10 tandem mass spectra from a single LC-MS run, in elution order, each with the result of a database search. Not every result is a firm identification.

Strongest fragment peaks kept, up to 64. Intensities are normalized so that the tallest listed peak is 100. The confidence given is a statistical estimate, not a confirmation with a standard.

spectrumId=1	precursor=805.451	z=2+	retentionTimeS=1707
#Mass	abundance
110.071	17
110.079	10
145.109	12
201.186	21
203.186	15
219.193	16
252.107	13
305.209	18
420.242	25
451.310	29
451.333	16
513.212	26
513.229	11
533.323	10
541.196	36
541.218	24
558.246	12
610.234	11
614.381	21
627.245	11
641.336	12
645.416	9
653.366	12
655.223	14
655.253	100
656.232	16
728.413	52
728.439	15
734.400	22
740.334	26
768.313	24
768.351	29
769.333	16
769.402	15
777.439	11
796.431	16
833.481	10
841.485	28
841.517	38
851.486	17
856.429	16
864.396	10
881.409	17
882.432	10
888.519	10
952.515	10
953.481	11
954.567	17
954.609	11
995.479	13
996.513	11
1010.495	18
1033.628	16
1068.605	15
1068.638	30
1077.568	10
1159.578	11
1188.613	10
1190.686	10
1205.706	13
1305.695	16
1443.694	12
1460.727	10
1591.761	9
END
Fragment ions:
mz,ion
451.31,y1
420.24,b1
734.40,b4
614.38,y2
996.51,b6
777.44,y3
1159.58,b7
533.32,b2
1190.69,y7
833.48,b5
1077.57,y6
ID: [iTRAQ8plex]-DLSNVYYK[iTRAQ8plex] (confidence 90%)
Intensity explained: 15%; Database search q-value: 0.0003; Protein match: SH3 domain-containing protein (NEBL, A0ABI7Y4Q7); Measured neutral mass: 1608.887 Da; Order taken from the database: S3-N4

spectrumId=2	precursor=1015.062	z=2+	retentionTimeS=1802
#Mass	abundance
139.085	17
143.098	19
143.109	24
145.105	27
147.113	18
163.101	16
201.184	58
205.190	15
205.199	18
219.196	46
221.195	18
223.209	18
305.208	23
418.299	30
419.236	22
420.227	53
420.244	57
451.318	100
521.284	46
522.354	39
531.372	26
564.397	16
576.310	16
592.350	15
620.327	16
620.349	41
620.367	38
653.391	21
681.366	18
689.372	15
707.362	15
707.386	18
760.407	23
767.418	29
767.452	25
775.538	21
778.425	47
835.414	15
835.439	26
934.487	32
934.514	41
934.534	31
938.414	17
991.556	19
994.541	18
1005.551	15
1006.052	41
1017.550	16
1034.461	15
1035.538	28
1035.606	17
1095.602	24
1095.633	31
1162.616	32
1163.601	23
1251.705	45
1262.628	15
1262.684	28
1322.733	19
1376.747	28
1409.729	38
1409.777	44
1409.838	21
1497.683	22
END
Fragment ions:
mz,ion
451.32,y1
420.24,b1
778.43,b5
521.28,b2
1251.71,y10
1409.78,y12
620.35,b3
934.51,b7
1006.05,parent-18^2
522.35,y2
1376.75,b12
1262.68,b11
835.44,b6
767.45,y4
1095.60,y8
760.41,b5-18
1163.60,b10
653.39,y3
1322.73,y11
707.39,b4
1017.55,b8-18
592.35,a3
689.37,b4-18
ID: [iTRAQ8plex]-DTVSAGVTGAVNMAK[iTRAQ8plex] (confidence 99%)
Intensity explained: 44%; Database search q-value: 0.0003; Protein match: Perilipin 4 (PLIN4, A0ABI8ARC9); Measured neutral mass: 2028.109 Da; Order taken from the database: T8-A10

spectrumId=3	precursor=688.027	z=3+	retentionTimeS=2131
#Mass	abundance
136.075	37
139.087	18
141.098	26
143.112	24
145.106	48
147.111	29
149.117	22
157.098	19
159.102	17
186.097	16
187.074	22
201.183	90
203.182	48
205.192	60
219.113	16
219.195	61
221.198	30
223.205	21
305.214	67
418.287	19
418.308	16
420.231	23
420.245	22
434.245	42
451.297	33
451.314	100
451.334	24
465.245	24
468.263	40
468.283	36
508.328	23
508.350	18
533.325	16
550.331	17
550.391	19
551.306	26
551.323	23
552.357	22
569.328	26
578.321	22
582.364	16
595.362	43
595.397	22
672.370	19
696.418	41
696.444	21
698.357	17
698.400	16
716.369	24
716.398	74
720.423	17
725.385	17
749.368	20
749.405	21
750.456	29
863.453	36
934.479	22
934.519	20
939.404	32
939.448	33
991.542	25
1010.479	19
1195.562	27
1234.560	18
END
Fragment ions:
mz,ion
451.31,y1
716.40,b3
305.21,intact tag
595.36,y3
696.42,y4
136.08,Y immonium
468.28,b1
863.45,b4
569.33,b2
551.31,b2-18
508.33,y2
934.48,b5
ID: [iTRAQ8plex]-YTFFAGENMTSGK[iTRAQ8plex] at M+1 (confidence 80%)
Measured neutral mass: 2061.059 Da (M+1 peak)

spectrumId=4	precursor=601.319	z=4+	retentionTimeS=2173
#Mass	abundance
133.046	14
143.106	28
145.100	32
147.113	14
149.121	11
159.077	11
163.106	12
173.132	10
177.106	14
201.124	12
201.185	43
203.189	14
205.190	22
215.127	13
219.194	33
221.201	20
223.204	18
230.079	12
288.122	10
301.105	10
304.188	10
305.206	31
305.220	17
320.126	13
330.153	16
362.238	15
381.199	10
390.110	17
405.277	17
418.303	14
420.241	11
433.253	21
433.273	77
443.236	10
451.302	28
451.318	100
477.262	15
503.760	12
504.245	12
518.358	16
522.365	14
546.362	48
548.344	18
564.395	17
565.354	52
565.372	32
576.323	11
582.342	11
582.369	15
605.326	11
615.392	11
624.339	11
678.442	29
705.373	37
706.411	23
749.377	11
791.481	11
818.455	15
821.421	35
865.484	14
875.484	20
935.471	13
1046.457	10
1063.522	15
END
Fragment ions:
mz,ion
451.32,y1
433.27,b1
565.35,y2
546.36,b2
821.42,b4
678.44,y3
548.34,y2-17
390.11,int C[Carbamidomethyl]DN
405.28,a1
518.36,a2
1063.52,b7
320.13,int GFD
935.47,b5
288.12,int DAT
ID: [iTRAQ8plex]-QLC[Carbamidomethyl]DNAGFDATNILNK[iTRAQ8plex] (confidence 99%)
Intensity explained: 35%; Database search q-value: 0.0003; Protein match: T-complex protein 1 subunit eta (CCT7, A0ABI7X8I1); Measured neutral mass: 2401.247 Da; Order taken from the database: C3-D4, A6-G7, F8-I13

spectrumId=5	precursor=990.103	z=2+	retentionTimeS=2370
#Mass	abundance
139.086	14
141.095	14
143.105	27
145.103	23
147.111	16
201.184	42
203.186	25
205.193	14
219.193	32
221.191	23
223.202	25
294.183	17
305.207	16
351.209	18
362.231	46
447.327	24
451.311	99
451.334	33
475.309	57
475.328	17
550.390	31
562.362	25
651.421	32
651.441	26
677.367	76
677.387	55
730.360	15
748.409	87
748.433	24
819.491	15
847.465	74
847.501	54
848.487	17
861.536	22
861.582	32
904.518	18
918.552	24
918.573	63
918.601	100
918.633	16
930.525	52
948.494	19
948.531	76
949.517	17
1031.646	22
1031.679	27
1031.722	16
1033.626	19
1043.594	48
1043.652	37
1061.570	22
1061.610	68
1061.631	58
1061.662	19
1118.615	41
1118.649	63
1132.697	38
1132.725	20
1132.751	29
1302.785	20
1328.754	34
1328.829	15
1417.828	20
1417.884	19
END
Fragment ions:
mz,ion
918.60,y6
451.31,y1
748.41,b5
948.53,b7
1061.61,b8
1118.65,b9
475.31,b2
677.39,b4
930.53,b7-18
1043.59,b8-18
362.23,b1
1328.75,b11
861.58,y5
550.39,y2
1031.68,y7
651.44,y3
447.33,a2
1132.73,y8
1033.63,a8
1417.88,y11
ID: [iTRAQ8plex]-GLSDAVTIGPITVK[iTRAQ8plex] (confidence 99%)
Intensity explained: 45%; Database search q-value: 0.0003; Protein match: Titin (TTN, A0ABI8A553); Measured neutral mass: 1978.191 Da; Order taken from the database: P10-I11

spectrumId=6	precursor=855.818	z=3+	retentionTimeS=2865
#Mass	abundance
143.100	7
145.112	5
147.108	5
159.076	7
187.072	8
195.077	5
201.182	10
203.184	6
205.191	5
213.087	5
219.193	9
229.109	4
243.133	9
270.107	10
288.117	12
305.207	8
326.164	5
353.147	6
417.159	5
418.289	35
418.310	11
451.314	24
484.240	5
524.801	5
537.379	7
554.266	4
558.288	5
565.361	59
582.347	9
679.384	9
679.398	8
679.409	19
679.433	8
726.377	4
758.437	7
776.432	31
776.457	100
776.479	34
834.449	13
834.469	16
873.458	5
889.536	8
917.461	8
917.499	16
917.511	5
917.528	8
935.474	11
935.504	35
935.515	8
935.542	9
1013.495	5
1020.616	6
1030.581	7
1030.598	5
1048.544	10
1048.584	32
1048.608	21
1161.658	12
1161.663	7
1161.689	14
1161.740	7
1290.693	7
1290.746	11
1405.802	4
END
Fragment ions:
mz,ion
776.46,y4
565.36,b2
418.29,b1
451.31,y1
1048.61,b7
679.41,y3
834.47,b5
917.50,b6-18
1161.69,b8
288.12,int ETG
1290.75,b9
270.11,int PGD
243.13,int LE
187.07,int GE
889.54,y5
935.52,b6
537.38,a2
1030.58,b7-18
159.08,int TG
484.24,int PGDTI
417.16,int ETGE
ID: [iTRAQ8plex]-IFPGDTILETGEVIPPMK[iTRAQ8plex] (confidence 99%)
Intensity explained: 50%; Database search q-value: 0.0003; Protein match: NADH dehydrogenase [ubiquinone] 1 beta subcomplex subunit 6 (NDUFB6, A0ABI7X971); Measured neutral mass: 2564.432 Da; Order taken from the database: P3-D5, T10-V13, P16-M17

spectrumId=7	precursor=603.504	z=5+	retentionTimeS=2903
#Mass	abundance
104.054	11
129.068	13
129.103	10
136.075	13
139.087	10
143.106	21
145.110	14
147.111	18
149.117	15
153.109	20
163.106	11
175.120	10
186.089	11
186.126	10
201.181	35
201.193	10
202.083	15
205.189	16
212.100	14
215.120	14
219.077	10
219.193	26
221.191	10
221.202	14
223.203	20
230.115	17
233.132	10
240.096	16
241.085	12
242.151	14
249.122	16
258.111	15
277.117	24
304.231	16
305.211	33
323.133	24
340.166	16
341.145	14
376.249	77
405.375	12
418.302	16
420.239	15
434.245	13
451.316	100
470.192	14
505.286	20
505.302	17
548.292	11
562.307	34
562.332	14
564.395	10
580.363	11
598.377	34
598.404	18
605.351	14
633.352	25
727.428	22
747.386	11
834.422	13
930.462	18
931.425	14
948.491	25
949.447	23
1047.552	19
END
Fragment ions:
mz,ion
451.32,y1
376.25,b1
562.31,b3
598.38,y2
305.21,intact tag
633.35,b4
727.43,y3
505.29,b2
1047.55,b8
930.46,b7-18
605.35,a4
931.43,b7-17
834.42,b6
104.05,M immonium
747.39,b5
ID: [iTRAQ8plex]-AEGANSNVFSMFEQTQIQEFK[iTRAQ8plex] (confidence 99%)
Intensity explained: 37%; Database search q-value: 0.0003; Measured neutral mass: 3012.484 Da; Order taken from the database: N7-V8, F9-Q18

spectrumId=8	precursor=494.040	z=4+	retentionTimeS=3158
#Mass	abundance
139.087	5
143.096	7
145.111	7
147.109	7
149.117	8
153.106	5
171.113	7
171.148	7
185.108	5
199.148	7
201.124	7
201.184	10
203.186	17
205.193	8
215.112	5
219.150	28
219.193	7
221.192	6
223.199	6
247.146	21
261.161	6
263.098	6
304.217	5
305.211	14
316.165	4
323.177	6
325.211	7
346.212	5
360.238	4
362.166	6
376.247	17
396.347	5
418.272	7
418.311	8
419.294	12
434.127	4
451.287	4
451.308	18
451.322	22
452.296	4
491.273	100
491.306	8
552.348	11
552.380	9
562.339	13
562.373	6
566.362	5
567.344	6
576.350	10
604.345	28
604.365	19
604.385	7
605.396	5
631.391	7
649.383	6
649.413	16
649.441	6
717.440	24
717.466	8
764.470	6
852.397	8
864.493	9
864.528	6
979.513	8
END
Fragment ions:
mz,ion
491.27,b2
717.44,b4
604.37,b3
376.25,b1
649.41,y3
305.21,intact tag
325.21,y3^2
362.17,int VFD
346.21,int FVV
ID: [iTRAQ8plex]-ADLIFVVFDPTK[iTRAQ8plex] (confidence 99%)
Intensity explained: 31%; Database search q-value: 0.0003; Protein match: Dynamin-type G domain-containing protein (SRL, A0ABI7WE53); Measured neutral mass: 1972.131 Da; Order taken from the database: F5-D9, P10-K12

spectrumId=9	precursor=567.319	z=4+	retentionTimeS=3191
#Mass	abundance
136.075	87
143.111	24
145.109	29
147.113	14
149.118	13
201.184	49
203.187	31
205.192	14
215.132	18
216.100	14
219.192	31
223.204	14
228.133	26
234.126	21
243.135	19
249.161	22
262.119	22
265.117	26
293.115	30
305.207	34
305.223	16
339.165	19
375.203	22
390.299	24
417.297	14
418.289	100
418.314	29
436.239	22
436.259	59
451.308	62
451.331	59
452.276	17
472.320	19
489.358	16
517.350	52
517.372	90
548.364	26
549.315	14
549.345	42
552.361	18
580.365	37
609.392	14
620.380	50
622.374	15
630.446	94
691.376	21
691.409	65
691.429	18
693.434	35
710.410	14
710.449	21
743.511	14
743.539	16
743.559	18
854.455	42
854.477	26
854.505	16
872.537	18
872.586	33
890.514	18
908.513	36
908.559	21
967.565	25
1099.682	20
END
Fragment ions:
mz,ion
136.08,Y immonium
691.41,b4
436.26,b1
620.38,b3
549.35,b2
580.37,y2
693.43,y3
854.48,b5
967.57,b6
908.56,y5
890.51,y5-18
ID: [iTRAQ8plex]-MLAAYLYEVSQLEK[iTRAQ8plex] (confidence 99%)
Intensity explained: 24%; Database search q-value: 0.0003; Protein match: Cytosolic non-specific dipeptidase (CNDP2, A0ABI7X4T6); Measured neutral mass: 2265.247 Da; Order taken from the database: Y7-V9, S10-Q11, E13-K14

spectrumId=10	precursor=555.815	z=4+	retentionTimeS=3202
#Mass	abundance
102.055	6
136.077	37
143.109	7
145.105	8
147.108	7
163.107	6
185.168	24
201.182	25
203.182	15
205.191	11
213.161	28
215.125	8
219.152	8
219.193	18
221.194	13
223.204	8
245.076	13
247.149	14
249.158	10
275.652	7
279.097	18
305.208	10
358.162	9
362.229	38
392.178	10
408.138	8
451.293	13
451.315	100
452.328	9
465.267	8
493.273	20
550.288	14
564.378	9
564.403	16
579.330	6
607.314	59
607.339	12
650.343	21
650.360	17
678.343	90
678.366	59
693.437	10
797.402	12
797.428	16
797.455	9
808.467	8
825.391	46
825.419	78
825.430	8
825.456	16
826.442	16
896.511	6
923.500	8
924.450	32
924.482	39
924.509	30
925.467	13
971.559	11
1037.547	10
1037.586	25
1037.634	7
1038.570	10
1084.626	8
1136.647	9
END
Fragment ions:
mz,ion
451.32,y1
825.42,b6
607.31,b4
678.37,b5
924.48,b7
362.23,b1
136.08,Y immonium
213.16,int VL
1037.59,b8
493.27,b2
279.10,int YD
650.36,a5
564.40,y2
797.43,a6
550.29,b3
245.08,int DE
305.21,intact tag
392.18,int LYD
693.44,y3
1136.65,b9
808.47,y4
1084.63,y6
408.14,int YDE
102.06,E immonium
ID: [iTRAQ8plex]-GMGGAFVLVLYDELK[iTRAQ8plex] (confidence 50%); alternatively [iTRAQ8plex]-GMGGAFVLVLYDEIK[iTRAQ8plex] (confidence 50%)
Measured neutral mass: 2219.231 Da

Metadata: Sample: Felis catus. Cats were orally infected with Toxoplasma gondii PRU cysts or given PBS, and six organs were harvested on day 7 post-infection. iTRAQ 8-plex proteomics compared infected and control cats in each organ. Sample details: time: 7 days post-infection. The digesting enzyme was trypsin. Instrument = TripleTOF 5600.